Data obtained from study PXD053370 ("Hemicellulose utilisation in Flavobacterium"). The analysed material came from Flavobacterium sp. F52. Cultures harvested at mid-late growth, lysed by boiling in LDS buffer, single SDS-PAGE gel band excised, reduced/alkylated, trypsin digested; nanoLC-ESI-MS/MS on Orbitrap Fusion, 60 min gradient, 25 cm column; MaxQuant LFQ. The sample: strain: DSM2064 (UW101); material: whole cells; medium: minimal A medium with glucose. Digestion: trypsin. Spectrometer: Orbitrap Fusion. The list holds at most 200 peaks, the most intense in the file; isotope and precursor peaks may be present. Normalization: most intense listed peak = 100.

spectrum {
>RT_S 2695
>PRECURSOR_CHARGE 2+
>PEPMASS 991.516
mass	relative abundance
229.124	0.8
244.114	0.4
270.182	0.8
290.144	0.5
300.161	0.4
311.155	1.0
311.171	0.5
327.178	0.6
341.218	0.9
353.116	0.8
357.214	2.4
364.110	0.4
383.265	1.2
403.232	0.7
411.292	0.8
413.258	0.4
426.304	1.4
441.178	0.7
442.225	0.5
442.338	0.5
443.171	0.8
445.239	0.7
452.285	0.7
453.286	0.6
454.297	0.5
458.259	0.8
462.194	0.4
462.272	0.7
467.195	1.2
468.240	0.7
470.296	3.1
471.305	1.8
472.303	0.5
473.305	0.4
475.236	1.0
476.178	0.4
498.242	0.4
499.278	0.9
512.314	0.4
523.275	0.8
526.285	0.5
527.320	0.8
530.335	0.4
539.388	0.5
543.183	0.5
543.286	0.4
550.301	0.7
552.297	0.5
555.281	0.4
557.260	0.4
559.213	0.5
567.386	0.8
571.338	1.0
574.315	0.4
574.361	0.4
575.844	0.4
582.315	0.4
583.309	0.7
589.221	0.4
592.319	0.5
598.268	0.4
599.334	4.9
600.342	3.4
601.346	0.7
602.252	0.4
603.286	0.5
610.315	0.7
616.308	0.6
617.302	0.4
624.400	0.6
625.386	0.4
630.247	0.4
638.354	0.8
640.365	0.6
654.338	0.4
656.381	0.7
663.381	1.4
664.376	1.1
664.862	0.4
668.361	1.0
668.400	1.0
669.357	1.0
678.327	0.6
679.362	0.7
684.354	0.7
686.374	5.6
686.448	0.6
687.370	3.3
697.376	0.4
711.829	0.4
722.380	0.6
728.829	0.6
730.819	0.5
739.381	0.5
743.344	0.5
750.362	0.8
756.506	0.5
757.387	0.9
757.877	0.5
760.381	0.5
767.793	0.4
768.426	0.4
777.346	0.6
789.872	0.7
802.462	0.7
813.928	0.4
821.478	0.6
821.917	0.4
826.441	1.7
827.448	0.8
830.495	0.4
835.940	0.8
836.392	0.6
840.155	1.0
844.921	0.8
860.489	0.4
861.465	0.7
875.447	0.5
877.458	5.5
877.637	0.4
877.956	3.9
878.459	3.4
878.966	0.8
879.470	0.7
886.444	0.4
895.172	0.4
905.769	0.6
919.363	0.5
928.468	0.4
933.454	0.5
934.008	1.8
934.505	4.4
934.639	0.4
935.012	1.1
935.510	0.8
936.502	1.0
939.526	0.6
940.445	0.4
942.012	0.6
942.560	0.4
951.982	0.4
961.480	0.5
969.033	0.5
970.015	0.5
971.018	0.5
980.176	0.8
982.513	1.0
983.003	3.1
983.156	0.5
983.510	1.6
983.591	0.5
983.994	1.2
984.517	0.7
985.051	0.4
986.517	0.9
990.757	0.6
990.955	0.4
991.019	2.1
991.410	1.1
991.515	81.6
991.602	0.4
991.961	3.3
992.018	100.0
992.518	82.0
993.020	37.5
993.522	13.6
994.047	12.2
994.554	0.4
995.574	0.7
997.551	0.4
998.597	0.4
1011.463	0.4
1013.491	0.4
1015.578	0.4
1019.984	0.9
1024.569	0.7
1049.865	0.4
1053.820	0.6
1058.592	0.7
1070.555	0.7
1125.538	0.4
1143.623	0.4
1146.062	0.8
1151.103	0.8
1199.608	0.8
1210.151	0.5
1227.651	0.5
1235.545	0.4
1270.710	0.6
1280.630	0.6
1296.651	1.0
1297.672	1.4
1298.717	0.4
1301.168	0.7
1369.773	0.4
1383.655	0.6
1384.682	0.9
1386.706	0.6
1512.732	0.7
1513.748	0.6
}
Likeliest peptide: DIKLESPEMLYLFLDR (near certain, 99%)
Backbone bonds with an ion: 14 of 15
What each peak is: y2 = 290.144 | b3 = 357.214 | y3 = 403.232 | b4-H2O = 452.285 | internal KLES = 458.259 | b4 = 470.296 | y4 = 550.301 | b5-NH3 = 582.315 | b5 = 599.334 | b5 13C = 600.342 | b5 13C2 = 601.346 | y5 = 663.381 | b6-H2O = 668.361 | b6-NH3 = 669.357 | b6 = 686.374 | y6 = 826.441 | y6 13C = 827.448 | y14(2+) = 877.458 | y14(2+) 13C = 877.956 | y14(2+) 13C2 = 878.459 | y14(2+) 13C3 = 878.966 | y15(2+) = 934.008 | y7 = 939.526 | precursor-H2O(2+) = 982.513 | precursor-NH3(2+) = 983.003 | precursor-NH3(2+) 13C = 983.510 | precursor(2+) = 991.515 | precursor(2+) 13C = 992.018 | precursor(2+) 13C2 = 992.518 | precursor(2+) 13C3 = 993.020 | y8 = 1070.555 | y9 = 1199.608 | y10 = 1296.651 | y12 = 1512.732 | y12 13C = 1513.748
Likely co-fragmented peptide: LLNLIGNTPLMETVNLVK (2+), giving b3 = 341.218 | b4 = 454.297 | y4 = 473.305 | b5 = 567.386 | y7 = 802.462